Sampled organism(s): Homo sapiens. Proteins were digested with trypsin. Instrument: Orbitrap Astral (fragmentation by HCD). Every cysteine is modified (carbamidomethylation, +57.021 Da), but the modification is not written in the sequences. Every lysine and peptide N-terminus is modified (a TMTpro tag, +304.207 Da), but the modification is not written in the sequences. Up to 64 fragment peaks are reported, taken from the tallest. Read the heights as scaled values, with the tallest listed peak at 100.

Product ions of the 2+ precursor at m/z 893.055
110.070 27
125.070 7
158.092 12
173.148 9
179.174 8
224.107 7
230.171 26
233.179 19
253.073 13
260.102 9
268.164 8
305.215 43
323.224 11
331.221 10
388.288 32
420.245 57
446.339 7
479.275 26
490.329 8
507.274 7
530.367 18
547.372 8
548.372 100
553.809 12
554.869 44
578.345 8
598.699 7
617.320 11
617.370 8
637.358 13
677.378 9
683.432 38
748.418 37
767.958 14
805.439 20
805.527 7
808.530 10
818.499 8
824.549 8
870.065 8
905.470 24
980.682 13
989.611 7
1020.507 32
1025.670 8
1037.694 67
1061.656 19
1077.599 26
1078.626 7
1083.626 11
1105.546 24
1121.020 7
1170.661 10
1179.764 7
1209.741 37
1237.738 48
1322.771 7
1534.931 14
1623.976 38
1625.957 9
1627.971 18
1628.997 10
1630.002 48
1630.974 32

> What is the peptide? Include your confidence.
DSVAAGKPK (confidence 99%)

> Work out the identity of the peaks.
548.372 = y2; 980.682 = y3; 1037.694 = y4; 554.869 = y5++; 1179.764 = y6; 683.432 = y8++; 420.245 = b1; 507.274 = b2; 677.378 = b4; 748.418 = b5; 805.439 = b6; 1237.738 = b7; 479.275 = a2; 578.345 = a3; 1209.741 = a7; 305.215 = intact tag

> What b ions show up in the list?
b1, b2, b4, b5, b6 and b7.

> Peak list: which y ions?
y2, y3, y4, y5, y6 and y8.

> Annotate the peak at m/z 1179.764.
m/z: 1179.764 | Ion: y6 | Description: the last 6 residues (AAGKPK), charge 1+